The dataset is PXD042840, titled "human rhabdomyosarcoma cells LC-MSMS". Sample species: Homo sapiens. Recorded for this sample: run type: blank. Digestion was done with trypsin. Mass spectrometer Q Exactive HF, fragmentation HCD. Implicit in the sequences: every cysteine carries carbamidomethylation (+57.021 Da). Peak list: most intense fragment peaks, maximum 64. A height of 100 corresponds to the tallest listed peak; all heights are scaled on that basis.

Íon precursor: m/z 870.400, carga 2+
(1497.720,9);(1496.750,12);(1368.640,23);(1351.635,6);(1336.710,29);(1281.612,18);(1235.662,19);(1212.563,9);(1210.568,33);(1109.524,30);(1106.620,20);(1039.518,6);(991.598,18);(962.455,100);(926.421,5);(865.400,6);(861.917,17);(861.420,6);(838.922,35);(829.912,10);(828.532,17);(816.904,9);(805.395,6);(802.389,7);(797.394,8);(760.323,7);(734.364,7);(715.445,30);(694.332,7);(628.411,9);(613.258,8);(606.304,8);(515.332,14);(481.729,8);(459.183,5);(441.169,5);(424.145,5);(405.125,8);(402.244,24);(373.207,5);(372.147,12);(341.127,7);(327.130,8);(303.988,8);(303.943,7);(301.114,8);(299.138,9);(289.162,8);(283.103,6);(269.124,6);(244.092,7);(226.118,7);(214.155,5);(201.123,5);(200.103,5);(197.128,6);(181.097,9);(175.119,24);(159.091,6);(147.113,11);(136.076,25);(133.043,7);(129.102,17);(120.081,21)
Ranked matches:
- GDAGASATFPMQCSALR: very strong
PTMs: only the fixed ones
Formula: C71H114N22O25S2
Calculated monoisotopic mass: 1738.7767 Da
Termini: one end was not made by the enzyme
Order not fixed by the main ion series: G1-A3, C13-L16
Fragment matches:
* 120.081 = immonium F
* 133.043 = immonium C(cam)
* 175.119 = y1
* 200.103 = int AGA
* 244.092 = b3
* 283.103 = b4-H2O
* 301.114 = b4
* 372.147 = b5
* 441.169 = b6-H2O
* 459.183 = b6
* 481.729 = y8^2
* 606.304 = y5
* 613.258 = b8-H2O
* 734.364 = y6
* 760.323 = b9-H2O
* 865.400 = y7
* 962.455 = y8
* 1109.524 = y9
* 1210.568 = y10
* 1281.612 = y11
* 1368.640 = y12